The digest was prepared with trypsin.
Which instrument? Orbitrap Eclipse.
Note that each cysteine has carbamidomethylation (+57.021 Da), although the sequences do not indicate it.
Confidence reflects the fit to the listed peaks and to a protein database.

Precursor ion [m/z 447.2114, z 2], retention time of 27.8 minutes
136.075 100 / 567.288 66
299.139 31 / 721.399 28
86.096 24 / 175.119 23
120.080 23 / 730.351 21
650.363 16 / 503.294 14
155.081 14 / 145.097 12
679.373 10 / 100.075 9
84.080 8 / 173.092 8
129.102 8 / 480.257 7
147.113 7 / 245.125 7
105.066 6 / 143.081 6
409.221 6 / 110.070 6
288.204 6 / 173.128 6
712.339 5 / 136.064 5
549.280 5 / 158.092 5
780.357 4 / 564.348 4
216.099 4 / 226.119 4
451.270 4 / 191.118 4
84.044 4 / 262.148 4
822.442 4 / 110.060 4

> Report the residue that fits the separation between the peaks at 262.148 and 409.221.
The peaks are 147.073 apart, matching phenylalanine (F) with residue mass 147.068.

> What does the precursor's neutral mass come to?
Taking the proton mass 1.00728 off the m/z and then multiplying by 2 gives 892.408 Da.

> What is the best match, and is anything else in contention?
YYSAFSR
Certainty: 0.99
Lower-ranked matches: n/a

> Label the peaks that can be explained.
175.119 = y1, 262.148 = y2, 409.221 = y3, 480.257 = y4, 567.288 = y5, 730.351 = y6, 158.092 = y1-17, 245.125 = y2-17, 549.280 = y5-18, 712.339 = y6-18, 299.139 = a2, 120.080 = F immonium, 136.075 = Y immonium
Probable second peptide in the scan: ATAFNTLR [z=2] - 173.092 = b2, 288.204 = y2, 503.294 = y4, 650.363 = y5, 721.399 = y6, 822.442 = y7